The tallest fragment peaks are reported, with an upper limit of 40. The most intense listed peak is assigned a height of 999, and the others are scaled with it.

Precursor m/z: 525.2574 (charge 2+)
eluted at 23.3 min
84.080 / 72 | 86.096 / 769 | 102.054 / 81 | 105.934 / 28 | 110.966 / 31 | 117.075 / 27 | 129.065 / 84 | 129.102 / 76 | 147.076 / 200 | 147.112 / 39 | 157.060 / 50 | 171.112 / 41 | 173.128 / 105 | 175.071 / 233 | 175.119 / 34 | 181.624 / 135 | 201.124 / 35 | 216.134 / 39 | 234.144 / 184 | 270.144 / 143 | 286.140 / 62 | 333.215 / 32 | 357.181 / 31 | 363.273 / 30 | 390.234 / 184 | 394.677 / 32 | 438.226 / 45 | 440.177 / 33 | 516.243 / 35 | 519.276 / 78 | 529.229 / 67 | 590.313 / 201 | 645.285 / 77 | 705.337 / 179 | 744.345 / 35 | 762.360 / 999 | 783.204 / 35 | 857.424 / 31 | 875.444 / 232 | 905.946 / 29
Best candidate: SSLGDAEGVSK (0.99)
Modified residues: none | Chemical formula: C42H72N12O19 | Error: -3.3 ppm | Bond coverage: 9 of 10 | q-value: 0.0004 | Neutral mass: 1048.500 Da | Cleavage: one end was not made by the enzyme
Fragment matches:
84.080 / 72 imm(K-NH3) | 86.096 / 769 imm(L/I) | 102.054 / 81 imm(E) | 105.934 / 28 ? | 110.966 / 31 ? | 117.075 / 27 ? | 129.065 / 84 ? | 129.102 / 76 y1-H2O | 147.076 / 200 a2 | 147.112 / 39 y1 | 157.060 / 50 b2-H2O | 171.112 / 41 int LG | 173.128 / 105 int SL-CO | 175.071 / 233 b2 | 175.119 / 34 ? | 181.624 / 135 ? | 201.124 / 35 int SL | 216.134 / 39 y2-H2O | 234.144 / 184 y2 | 270.144 / 143 b3-H2O | 286.140 / 62 int LGD | 333.215 / 32 y3 | 357.181 / 31 ? | 363.273 / 30 ? | 390.234 / 184 y4 | 394.677 / 32 ? | 438.226 / 45 y9^2 | 440.177 / 33 ? | 516.243 / 35 ? | 519.276 / 78 y5 | 529.229 / 67 ? | 590.313 / 201 y6 | 645.285 / 77 ? | 705.337 / 179 y7 | 744.345 / 35 y8-H2O | 762.360 / 999 y8 | 783.204 / 35 ? | 857.424 / 31 ? | 875.444 / 232 y9 | 905.946 / 29 ?

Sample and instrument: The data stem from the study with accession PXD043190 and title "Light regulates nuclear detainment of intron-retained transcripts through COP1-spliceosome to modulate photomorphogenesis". The sample was obtained from Arabidopsis thaliana. Recorded for this sample: genotype: DCS2 overexpression (YFP tag); treatment: immunoprecipitation bait DCS2 (YFP tag). The protease here was trypsin. Fragmentation was carried out by HCD, with Orbitrap Fusion as the instrument.